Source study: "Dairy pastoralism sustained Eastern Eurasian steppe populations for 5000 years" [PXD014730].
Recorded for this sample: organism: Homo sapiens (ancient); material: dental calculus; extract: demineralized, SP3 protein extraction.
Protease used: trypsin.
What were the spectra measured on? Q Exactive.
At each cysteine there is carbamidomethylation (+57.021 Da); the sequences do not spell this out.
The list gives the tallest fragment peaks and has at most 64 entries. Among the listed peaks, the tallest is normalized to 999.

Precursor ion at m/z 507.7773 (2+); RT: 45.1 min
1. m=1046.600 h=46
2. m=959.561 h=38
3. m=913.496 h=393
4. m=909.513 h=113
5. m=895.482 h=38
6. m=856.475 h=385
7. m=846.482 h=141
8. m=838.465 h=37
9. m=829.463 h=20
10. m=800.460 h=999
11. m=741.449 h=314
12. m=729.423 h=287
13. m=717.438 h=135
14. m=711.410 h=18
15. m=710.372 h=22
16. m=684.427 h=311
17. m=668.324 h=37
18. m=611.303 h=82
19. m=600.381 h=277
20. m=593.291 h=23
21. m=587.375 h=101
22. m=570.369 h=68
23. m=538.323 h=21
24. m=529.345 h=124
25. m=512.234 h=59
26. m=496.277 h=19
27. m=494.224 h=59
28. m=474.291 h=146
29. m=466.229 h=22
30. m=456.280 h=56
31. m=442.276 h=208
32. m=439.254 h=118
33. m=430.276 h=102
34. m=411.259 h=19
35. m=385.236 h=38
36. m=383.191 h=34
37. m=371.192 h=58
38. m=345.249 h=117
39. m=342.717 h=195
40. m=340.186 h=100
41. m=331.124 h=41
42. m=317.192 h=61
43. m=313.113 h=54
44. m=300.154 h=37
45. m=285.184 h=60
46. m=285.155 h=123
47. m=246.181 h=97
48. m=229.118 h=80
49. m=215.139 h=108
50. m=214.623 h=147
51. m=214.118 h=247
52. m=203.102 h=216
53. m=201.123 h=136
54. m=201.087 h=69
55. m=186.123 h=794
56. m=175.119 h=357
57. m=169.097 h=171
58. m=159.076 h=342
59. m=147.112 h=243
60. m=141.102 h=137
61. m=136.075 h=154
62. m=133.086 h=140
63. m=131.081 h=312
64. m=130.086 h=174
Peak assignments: {"147.112": "y1 +K", "246.181": "y2 +V", "345.249": "y3 +V", "474.291": "y4 +E", "587.375": "y5 +L", "684.427": "y6 +P", "342.717": "y6²⁺", "741.449": "y7 +G", "856.475": "y8 +D", "913.496": "y9 +G", "159.076": "b2 +TG", "331.124": "b4 +DG", "130.086": "y1-NH3", "456.280": "y4-H2O", "285.184": "y5-H2O²⁺", "838.465": "y8-H2O", "895.482": "y9-H2O", "313.113": "b4-H2O", "131.081": "a2", "340.186": "internal PLE", "383.191": "internal DGPL", "439.254": "internal PLEV", "538.323": "internal PLEVV"}
Leading candidate: TGDGPLEVVK
Match probability: 0.99
Monoisotopic mass: 1013.5393 Da
Cleavages seen: 9 of 9
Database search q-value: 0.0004
Observed mass: 1013.540 Da
Order taken from the database: none
Probably co-isolated: NVAEAVIAAR [z=2] - y1 175.119, b2 214.118, b3 285.155, y3 317.192, y4 430.276, y5 529.345, y6 600.381, y7 729.423, y8 800.460